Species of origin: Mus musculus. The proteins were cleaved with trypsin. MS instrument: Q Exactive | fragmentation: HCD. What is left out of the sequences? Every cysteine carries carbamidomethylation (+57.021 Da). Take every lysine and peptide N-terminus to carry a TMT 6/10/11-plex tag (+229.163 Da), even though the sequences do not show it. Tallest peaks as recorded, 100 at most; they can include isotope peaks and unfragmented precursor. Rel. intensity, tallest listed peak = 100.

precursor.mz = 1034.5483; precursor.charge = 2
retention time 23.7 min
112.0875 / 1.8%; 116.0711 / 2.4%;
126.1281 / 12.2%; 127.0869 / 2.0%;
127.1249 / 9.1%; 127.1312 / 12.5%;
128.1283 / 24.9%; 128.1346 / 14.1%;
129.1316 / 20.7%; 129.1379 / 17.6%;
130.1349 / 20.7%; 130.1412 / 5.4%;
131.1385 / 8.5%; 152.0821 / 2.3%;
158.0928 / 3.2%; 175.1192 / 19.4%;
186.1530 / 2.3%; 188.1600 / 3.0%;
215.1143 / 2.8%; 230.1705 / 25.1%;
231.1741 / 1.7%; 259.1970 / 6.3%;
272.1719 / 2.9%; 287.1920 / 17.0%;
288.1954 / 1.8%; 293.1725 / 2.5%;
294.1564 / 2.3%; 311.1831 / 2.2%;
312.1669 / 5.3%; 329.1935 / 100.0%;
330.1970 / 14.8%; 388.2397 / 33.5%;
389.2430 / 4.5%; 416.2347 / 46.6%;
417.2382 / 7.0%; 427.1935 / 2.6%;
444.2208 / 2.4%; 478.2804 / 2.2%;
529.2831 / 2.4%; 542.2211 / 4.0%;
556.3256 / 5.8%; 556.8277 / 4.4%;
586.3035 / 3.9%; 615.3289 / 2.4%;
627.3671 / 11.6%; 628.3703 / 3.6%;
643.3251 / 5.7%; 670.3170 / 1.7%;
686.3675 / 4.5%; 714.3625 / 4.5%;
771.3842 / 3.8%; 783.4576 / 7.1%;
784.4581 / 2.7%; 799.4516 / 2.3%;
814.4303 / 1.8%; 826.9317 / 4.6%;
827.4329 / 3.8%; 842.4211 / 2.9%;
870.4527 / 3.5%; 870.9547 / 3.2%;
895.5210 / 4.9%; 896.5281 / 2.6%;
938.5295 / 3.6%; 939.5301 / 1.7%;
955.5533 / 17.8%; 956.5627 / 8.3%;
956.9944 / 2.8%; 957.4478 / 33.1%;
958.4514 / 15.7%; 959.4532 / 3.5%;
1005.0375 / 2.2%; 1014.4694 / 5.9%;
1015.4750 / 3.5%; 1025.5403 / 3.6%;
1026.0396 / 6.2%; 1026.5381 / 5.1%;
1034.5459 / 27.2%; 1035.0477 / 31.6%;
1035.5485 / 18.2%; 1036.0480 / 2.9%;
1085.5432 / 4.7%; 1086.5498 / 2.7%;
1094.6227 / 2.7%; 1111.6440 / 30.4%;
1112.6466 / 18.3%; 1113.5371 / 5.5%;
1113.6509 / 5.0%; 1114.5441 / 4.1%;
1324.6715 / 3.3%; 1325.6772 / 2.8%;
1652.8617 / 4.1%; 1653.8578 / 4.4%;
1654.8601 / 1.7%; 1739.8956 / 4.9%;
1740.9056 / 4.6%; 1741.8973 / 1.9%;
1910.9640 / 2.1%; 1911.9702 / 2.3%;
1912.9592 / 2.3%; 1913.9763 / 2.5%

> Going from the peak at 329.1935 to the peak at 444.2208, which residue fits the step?
Gap of 115.0273 observed, consistent with residue mass 115.0269 for aspartate (D).

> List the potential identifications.
GEP(ox)GGAGADGVPGKDGPR - fairly confident, 90%

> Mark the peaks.
immonium R-NH3 112.09 | reporter ion 126.13 | reporter ion 127.12 | reporter ion 127.13 | reporter ion 128.13 | reporter ion 128.13 | reporter ion 129.13 | reporter ion 129.14 | reporter ion 130.13 | reporter ion 130.14 | reporter ion 131.14 | y1-NH3 158.09 | y1 175.12 | whole tag 230.17 | whole tag M+1 231.17 | a1 259.20 | y2 272.17 | b1 287.19 | b1 M+1 288.20 | y3-H2O 311.18 | y3-NH3 312.17 | y3 329.19 | y3 M+1 330.20 | a2 388.24 | a2 M+1 389.24 | b2 416.23 | b2 M+1 417.24 | y4-NH3 427.19 | y4 444.22 | b3 529.28 | y9^2 556.33 | y9^2 M+1 556.83 | b4 586.30 | a5 615.33 | int. PGKD 627.37 | int. PGKD M+1 628.37 | b5 643.33 | a6 686.37 | b6 714.36 | b7 771.38 | a8 814.43 | y16^2 826.93 | y16^2 M+1 827.43 | b8 842.42 | b15^2 870.45 | b15^2 M+1 870.95 | y7-NH3 938.53 | y7-NH3 M+1 939.53 | y7 955.55 | y7 M+1 956.56 | b9 957.45 | b9 M+1 958.45 | b9 M+2 959.45 | b10 1014.47 | b10 M+1 1015.48 | precursor-H2O^2 1025.54 | precursor-NH3^2 1026.04 | precursor-NH3^2 M+1 1026.54 | precursor^2 1034.55 | precursor^2 M+1 1035.05 | precursor^2 M+2 1035.55 | precursor^2 M+3 1036.05 | a11 1085.54 | a11 M+1 1086.55 | y9-NH3 1094.62 | y9 1111.64 | y9 M+1 1112.65 | b11 1113.54 | y9 M+2 1113.65 | b11 M+1 1114.54 | y16 1652.86 | y16 M+1 1653.86 | y16 M+2 1654.86 | b15 1739.90 | b15 M+1 1740.91 | b15 M+2 1741.90

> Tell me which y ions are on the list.
y1, y2, y3, y4, y7, y9 and y16.

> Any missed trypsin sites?
1, after K14.